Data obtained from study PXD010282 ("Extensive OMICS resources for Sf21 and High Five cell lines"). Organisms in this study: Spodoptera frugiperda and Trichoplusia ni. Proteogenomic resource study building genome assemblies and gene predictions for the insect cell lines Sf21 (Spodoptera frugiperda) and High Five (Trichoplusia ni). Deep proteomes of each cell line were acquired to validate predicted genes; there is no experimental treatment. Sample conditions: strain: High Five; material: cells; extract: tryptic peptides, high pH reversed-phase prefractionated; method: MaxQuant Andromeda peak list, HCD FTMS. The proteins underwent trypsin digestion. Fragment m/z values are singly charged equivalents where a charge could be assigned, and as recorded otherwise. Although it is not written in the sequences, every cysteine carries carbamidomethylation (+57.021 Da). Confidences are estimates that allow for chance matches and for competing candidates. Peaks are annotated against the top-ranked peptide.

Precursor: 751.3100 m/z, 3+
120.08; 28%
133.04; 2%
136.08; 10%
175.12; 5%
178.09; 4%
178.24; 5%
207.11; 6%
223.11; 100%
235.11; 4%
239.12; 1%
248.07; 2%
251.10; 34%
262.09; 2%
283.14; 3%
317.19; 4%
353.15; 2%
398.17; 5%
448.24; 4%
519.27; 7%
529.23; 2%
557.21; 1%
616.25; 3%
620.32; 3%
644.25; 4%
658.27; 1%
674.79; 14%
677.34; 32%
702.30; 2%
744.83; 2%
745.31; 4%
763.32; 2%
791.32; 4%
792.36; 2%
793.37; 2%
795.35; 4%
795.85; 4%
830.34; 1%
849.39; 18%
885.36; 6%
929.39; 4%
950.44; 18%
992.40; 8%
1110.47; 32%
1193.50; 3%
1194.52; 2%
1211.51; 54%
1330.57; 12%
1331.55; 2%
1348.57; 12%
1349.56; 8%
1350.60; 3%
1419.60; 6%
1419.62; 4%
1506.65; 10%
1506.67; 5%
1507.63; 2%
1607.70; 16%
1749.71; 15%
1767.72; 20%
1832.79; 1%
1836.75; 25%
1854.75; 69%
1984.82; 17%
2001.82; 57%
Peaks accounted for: 175.12: y1 | 317.19: y3 | 448.24: y4 | 519.27: y5 | 620.32: y6 | 677.34: y7 | 792.36: y8 | 849.39: y9 | 950.44: y10 | 1110.47: y11 | 1211.51: y12 | 1348.57: y13 | 674.79: y13²⁺ | 1419.60: y14 | 1506.65: y15 | 1607.70: y16 | 1767.72: y17 | 1854.75: y18 | 2001.82: y19 | 251.10: b2 | 398.17: b3 | 1193.50: y12-H2O | 1330.57: y13-H2O | 1331.55: y13-NH3 | 744.83: y15-H2O²⁺ | 795.35: y16-H2O²⁺ | 795.85: y16-NH3²⁺ | 1749.71: y17-H2O | 1836.75: y18-H2O | 1984.82: y19-NH3 | 992.40: y19-H2O²⁺ | 223.11: a2 | 745.31: precursor-H2O³⁺ | 207.11: internal FS-CO | 235.11: internal FS | 239.12: internal HT | 248.07: internal SC | 262.09: internal CT | 120.08: immonium F | 133.04: immonium C(cam) | 136.08: immonium Y
Best candidate: SYFSCTSAHTCTGDGTAMAAR, 99%
Formula: C90H138N28O34S3 | Monoisotopic mass: 2250.9092 Da | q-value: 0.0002 | Precursor neutral mass: 2250.908 Da